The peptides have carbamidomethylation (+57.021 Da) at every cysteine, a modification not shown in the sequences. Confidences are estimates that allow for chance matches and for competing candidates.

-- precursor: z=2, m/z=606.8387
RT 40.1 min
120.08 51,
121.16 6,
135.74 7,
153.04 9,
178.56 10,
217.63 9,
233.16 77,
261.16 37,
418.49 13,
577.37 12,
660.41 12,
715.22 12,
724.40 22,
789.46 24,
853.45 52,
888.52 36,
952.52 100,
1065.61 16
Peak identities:
577.37  y(5)
724.40  y(6) +M[Oxidation]
853.45  y(7) +E
952.52  y(8) +V
1065.61  y(9) +L
261.16  b(2) +FL
660.41  y(6)-64
888.52  y(8)-64
233.16  a(2)
120.08  immonium F
Possible peptides:
1. FLVEM[Oxidation]IGFLK (firm)
Mods: oxidation on M5 | Backbone bonds with an ion: 5 of 9 | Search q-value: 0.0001

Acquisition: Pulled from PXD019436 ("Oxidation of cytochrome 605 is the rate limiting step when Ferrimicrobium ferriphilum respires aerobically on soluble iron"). Sample species: Ferrimicrobium acidiphilum DSM 19497. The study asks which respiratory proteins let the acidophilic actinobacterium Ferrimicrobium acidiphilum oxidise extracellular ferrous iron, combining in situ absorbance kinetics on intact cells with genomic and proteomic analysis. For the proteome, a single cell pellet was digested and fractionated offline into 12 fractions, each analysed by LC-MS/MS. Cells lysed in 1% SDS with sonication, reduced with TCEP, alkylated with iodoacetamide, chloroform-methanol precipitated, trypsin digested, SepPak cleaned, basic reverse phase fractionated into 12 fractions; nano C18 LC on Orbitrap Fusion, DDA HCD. Sample conditions: strain: DSM 19497; material: cells. The protease used was trypsin. The peptide ions were fragmented by HCD; the mass spectrometer was Orbitrap Fusion.